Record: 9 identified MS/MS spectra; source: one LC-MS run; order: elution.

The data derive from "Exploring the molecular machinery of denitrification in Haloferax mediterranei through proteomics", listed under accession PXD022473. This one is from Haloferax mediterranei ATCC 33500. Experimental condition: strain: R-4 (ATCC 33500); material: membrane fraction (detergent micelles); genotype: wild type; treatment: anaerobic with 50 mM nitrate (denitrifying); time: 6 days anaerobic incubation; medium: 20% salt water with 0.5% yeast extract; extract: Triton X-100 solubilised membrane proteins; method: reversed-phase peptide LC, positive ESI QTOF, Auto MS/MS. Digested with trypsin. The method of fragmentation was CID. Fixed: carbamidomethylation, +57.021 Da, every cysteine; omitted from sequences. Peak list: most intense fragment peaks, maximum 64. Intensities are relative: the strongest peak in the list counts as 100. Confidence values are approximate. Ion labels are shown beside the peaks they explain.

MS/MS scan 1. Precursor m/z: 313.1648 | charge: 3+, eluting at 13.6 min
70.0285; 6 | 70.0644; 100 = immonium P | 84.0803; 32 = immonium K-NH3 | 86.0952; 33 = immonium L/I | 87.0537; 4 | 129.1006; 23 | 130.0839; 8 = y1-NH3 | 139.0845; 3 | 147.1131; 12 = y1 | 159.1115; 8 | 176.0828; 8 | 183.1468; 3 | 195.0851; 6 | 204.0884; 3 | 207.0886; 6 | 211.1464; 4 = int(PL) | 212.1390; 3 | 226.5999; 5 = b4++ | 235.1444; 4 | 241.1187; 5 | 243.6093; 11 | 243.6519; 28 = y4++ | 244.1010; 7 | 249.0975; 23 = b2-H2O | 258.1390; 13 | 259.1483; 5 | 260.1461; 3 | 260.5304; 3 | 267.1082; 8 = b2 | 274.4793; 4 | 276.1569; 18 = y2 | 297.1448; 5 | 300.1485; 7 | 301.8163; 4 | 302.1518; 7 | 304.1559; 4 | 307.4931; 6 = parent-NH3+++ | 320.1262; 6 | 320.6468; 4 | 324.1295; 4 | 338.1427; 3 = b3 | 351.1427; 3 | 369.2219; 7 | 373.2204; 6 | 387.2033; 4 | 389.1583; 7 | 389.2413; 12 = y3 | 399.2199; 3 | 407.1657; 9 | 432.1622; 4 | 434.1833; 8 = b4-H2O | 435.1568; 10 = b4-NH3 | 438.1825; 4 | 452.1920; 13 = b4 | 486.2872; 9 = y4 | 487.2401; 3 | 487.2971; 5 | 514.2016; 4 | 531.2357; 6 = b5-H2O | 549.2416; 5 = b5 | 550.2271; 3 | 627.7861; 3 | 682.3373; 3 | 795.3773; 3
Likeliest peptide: EHANPLEK (0.99)
Formula: C40H64N12O14 | Calculated monoisotopic mass: 936.4665 Da | Matched intensity: 59%

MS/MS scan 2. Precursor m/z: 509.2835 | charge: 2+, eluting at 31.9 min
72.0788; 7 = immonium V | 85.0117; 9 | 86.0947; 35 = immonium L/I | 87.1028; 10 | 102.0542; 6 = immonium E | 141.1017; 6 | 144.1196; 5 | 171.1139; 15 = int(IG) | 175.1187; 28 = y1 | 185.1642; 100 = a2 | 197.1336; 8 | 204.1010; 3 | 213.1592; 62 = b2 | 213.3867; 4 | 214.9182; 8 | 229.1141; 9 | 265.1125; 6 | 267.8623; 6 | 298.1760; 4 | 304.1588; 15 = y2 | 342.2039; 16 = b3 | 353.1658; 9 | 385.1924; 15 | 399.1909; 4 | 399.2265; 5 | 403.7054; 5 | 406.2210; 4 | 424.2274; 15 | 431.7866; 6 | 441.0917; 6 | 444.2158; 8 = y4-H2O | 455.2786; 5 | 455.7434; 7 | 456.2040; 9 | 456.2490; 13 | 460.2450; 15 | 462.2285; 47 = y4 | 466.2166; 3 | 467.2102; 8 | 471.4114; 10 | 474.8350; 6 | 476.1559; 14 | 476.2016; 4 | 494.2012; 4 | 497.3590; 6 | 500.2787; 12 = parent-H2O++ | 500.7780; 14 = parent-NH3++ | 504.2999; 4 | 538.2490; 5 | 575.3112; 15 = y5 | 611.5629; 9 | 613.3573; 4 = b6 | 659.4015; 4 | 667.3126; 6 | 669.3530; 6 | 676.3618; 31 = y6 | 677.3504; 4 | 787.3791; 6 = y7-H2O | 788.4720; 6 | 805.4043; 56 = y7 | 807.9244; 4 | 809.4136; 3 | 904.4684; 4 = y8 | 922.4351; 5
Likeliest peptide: LVETIGTER (0.99)
Formula: C43H76N12O16 | Calculated monoisotopic mass: 1016.5502 Da | Matched intensity: 61%

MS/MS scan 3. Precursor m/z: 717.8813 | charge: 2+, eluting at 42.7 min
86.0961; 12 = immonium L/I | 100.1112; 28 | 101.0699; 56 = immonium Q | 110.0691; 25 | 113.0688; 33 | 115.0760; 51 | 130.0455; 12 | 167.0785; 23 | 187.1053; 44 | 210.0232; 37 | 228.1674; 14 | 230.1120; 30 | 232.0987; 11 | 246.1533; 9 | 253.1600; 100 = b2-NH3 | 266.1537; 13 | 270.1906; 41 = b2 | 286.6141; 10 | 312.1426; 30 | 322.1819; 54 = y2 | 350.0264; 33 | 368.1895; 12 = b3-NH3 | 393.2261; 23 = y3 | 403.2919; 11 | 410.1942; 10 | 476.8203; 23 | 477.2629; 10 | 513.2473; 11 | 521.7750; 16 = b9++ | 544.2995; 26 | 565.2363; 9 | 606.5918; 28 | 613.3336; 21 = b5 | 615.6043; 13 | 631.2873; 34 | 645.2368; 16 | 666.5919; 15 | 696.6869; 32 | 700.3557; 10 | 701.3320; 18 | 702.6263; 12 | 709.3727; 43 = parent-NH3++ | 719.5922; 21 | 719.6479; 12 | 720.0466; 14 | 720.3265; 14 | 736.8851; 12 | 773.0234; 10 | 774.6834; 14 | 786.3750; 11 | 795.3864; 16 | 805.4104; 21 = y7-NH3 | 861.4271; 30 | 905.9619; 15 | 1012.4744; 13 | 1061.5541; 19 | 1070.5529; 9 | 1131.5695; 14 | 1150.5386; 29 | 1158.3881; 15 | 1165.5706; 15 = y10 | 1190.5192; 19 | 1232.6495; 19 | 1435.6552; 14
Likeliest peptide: LRDVETTQVAFR (0.85)
Formula: C62H103N19O20 | Calculated monoisotopic mass: 1433.7627 Da | Matched intensity: 29%

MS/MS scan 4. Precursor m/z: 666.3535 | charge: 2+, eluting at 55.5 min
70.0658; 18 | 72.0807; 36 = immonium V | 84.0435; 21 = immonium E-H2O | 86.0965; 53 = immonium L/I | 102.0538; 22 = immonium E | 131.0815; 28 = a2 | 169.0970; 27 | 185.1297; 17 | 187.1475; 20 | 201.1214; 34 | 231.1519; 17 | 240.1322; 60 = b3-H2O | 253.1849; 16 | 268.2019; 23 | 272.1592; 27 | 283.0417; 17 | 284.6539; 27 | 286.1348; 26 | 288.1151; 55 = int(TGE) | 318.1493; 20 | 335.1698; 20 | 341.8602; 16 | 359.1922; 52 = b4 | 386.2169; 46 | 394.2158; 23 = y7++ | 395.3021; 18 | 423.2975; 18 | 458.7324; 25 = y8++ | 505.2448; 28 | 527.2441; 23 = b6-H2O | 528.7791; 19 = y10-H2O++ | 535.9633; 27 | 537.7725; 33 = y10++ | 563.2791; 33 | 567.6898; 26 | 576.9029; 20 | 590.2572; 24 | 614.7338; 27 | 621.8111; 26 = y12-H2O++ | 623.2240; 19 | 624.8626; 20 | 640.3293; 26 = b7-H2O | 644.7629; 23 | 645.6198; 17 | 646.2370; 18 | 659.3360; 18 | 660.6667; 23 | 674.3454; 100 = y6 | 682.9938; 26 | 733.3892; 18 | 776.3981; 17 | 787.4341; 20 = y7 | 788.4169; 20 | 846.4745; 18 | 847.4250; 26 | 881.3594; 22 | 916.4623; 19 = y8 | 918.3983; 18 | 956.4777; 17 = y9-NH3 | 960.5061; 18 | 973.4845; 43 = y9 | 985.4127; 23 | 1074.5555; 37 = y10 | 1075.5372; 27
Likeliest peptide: ASVTGEIGLDDVR (0.90)
Formula: C55H94N16O22 | Calculated monoisotopic mass: 1330.6729 Da | Matched intensity: 43%

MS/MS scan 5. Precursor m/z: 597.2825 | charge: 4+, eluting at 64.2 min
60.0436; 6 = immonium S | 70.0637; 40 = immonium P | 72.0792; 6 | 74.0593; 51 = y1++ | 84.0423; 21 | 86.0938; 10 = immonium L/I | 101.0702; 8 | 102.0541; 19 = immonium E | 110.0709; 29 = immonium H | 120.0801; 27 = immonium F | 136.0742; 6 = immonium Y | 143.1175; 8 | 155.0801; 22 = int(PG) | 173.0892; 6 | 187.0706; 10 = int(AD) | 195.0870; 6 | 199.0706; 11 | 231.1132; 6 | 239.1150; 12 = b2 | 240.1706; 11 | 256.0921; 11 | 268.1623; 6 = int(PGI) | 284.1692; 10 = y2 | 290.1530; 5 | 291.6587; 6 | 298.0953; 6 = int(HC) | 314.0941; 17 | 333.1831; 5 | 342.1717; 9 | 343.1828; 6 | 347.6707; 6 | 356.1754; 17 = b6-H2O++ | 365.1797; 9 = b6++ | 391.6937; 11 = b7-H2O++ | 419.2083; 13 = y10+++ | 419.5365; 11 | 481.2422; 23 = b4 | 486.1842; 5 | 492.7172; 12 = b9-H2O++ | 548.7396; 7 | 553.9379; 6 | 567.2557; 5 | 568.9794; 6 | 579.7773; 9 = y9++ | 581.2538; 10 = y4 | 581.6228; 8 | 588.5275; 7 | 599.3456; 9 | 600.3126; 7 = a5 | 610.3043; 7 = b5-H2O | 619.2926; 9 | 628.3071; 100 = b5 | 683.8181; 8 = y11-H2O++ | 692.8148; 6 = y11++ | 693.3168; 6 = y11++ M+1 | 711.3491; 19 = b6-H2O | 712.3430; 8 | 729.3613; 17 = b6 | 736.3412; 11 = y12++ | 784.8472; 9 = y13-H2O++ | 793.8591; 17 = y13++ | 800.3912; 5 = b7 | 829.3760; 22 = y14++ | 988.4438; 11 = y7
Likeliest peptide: HTIEFTADSEPGIYLMHCHK (0.99)
Formula: C105H156N28O32S2 | Calculated monoisotopic mass: 2385.0882 Da | Matched intensity: 72%

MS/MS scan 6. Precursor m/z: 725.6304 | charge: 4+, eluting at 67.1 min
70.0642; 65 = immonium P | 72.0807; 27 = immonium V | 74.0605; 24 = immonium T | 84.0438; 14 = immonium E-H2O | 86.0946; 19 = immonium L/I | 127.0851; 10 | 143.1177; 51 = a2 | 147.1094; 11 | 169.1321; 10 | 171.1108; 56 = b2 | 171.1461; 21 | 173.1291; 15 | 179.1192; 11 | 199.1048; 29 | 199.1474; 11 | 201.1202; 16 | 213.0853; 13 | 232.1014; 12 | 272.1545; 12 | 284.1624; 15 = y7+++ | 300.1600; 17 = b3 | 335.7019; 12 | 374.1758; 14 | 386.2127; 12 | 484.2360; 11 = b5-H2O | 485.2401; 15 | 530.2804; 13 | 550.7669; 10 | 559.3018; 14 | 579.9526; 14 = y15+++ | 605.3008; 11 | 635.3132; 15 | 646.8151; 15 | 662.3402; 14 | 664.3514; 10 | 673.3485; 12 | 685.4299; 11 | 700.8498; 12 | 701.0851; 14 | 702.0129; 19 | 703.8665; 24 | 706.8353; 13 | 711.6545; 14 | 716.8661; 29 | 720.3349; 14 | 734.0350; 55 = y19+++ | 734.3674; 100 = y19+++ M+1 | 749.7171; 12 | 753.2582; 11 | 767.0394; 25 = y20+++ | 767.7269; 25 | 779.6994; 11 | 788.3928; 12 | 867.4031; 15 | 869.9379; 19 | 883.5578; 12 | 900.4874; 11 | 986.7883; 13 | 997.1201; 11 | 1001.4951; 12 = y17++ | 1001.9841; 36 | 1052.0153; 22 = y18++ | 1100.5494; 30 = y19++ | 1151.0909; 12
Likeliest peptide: GIETTVVPTTYYPRPDGSDTNLHPIR (0.90)
Formula: C128H199N35O42 | Calculated monoisotopic mass: 2898.4512 Da | Matched intensity: 45%

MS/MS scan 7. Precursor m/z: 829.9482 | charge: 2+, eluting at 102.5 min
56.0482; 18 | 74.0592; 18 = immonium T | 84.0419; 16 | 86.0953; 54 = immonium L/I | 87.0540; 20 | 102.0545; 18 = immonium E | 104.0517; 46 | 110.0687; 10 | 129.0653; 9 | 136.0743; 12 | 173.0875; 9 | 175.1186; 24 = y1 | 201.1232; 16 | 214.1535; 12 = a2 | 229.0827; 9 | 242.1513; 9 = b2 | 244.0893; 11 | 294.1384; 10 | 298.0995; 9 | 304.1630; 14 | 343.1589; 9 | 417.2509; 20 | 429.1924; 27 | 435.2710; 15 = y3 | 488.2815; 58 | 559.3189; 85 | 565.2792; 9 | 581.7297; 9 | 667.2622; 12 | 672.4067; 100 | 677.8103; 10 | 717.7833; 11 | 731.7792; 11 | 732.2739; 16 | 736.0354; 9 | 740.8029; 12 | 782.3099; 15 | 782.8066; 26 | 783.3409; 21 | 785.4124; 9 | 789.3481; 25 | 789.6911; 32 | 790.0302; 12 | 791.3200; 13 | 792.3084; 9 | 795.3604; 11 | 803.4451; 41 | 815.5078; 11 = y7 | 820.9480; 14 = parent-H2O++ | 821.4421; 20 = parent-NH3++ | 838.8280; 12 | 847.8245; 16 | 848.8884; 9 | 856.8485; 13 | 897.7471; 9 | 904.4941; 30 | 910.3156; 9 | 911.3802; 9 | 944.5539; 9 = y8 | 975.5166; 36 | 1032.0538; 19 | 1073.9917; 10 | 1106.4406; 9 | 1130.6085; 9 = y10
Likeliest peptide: QLWTADEGPLLFIR (0.90)
Formula: C78H119N19O21 | Calculated monoisotopic mass: 1657.8828 Da | Matched intensity: 18%

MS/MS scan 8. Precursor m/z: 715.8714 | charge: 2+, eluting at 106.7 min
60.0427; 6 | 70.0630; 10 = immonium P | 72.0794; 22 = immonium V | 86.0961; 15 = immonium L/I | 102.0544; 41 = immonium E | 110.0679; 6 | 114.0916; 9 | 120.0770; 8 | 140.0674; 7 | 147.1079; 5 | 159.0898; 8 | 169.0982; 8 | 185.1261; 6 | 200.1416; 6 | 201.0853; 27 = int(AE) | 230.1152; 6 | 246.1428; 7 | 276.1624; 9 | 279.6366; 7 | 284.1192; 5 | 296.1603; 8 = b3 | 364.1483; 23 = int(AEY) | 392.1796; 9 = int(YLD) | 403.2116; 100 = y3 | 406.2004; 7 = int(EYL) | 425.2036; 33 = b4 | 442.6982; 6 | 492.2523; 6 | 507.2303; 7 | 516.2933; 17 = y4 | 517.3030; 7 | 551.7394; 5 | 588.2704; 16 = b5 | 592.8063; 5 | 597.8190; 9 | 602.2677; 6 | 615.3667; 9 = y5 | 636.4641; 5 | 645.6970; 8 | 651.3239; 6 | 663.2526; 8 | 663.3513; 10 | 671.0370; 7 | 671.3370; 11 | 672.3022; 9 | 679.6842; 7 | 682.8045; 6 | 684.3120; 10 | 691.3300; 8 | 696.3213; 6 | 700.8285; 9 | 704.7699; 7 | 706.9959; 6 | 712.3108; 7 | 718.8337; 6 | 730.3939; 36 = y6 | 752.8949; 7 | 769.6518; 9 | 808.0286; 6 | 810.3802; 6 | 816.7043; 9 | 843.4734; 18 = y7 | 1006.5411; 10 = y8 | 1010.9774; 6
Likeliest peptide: (-17.03)-QIAEYLDVIPMR (0.99)
Formula: C65H103N15O19S | Calculated monoisotopic mass: 1429.7275 Da | Matched intensity: 55%

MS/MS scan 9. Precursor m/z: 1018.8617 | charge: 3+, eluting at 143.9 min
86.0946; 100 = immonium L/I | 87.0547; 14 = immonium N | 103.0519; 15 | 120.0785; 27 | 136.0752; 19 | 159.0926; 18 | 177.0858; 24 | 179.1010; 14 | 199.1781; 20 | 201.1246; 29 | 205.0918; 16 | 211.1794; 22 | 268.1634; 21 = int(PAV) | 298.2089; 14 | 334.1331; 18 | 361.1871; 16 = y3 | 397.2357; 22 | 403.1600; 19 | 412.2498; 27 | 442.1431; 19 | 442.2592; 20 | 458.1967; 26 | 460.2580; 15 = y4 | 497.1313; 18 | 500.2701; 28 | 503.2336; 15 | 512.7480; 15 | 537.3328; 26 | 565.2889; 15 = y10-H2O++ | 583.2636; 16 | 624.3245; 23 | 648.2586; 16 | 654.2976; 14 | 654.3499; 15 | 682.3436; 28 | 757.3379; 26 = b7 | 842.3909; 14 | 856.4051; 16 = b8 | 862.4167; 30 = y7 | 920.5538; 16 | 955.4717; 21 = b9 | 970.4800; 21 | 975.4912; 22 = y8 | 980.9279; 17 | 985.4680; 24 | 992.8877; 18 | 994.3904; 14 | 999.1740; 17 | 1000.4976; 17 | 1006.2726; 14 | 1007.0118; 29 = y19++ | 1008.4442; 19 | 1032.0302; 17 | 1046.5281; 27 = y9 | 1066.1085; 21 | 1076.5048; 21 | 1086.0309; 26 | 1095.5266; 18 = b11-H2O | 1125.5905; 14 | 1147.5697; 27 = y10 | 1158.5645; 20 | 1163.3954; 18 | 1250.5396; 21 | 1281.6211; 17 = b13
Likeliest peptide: IEEGDNVVVSAPAVAEDLVTAICELVGER (0.90)
Formula: C130H216N34O48S | Calculated monoisotopic mass: 3053.5227 Da | Matched intensity: 31%